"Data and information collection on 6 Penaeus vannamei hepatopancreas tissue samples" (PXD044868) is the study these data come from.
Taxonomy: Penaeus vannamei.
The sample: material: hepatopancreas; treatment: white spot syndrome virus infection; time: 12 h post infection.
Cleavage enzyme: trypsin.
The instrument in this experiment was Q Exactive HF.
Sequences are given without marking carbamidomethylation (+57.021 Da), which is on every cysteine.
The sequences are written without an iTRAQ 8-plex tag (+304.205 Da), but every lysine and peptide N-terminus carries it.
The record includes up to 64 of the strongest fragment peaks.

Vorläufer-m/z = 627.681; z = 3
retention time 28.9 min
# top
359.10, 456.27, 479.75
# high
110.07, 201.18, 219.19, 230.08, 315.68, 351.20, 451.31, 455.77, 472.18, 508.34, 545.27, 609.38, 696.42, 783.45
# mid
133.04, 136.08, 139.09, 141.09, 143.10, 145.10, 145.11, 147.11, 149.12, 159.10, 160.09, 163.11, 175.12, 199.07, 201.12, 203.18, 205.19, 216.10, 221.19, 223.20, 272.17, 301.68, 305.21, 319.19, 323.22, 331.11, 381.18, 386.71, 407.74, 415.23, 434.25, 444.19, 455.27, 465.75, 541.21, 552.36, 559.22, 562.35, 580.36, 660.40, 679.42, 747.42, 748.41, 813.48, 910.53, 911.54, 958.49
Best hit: STHAAGEMLVEK [0.99]
Intensity explained: 24%; Bond coverage: 9 of 11; Protein's organism: Penaeus vannamei; Measured neutral mass: 1880.021 Da
Marked peaks: 110.07 imm. H, 305.21 cleaved tag, 315.68 b(3) 2+, 351.20 b(4) 2+, 386.71 b(5) 2+, 415.23 b(6) 2+, 451.31 y(1), 479.75 b(7) 2+, 545.27 b(8) 2+, 562.35 y(2)-H2O, 580.36 y(2), 679.42 y(3), 958.49 b(7)